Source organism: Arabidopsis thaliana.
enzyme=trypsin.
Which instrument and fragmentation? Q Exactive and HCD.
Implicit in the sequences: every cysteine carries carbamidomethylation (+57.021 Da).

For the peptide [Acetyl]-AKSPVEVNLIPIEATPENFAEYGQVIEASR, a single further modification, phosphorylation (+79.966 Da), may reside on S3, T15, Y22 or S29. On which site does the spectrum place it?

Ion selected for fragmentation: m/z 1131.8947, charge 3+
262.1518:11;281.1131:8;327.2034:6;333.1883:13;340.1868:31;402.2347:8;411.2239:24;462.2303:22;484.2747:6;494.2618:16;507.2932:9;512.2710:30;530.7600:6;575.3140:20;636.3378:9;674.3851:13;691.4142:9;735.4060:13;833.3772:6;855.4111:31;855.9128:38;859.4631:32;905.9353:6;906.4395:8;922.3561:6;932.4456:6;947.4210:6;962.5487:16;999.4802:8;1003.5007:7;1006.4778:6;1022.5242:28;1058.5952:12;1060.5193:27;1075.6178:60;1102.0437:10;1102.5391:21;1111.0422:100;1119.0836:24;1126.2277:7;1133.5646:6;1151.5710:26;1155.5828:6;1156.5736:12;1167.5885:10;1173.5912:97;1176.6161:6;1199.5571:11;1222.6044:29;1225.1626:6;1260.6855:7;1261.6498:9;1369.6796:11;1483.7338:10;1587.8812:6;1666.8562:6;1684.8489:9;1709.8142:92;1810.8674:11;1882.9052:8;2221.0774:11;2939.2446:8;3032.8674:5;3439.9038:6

It is S3, and not T15, that fits b9 at 1060.5193, y20^2 at 1111.0422 and b10 at 1173.5912. y20^2 at 1111.0422, b10 at 1173.5912 and y15 at 1709.8142 will fit S3 but will not fit Y22. Judged by y20^2 at 1111.0422, b10 at 1173.5912 and y15 at 1709.8142, the fit is to S3 and not to S29. Assigned site S3: [Acetyl]-AKS[Phospho]PVEVNLIPIEATPENFAEYGQVIEASR.

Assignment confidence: 99%
Fragment ions:
262.1518 y2
333.1883 y3
462.2303 y4
575.3140 y5
674.3851 y6
859.4631 y8
1022.5242 y9
1151.5710 y10
1222.6044 y11
1369.6796 y12
1483.7338 y13
1709.8142 y15
855.4111 y15^2
1810.8674 y16
905.9353 y16^2
2221.0774 y20
1111.0422 y20^2
1167.5885 y21^2
833.3772 b7
947.4210 b8
1060.5193 b9
530.7600 b9^2
1173.5912 b10
1684.8489 b15
1133.5646 y10-18
932.4456 y17-18^2
1102.0437 y20-18^2
1102.5391 y20-17^2
507.2932 b5-98
636.3378 b6-98
735.4060 b7-98
1075.6178 b10-98
1155.5828 b10-18
1156.5736 b10-17
1666.8562 b15-18
1126.2277 precursor-17^3
327.2034 int VNL
340.1868 int PIE
411.2239 int PIEA
512.2710 int PIEAT
855.9128 y15^2 iso1
906.4395 y16^2 iso1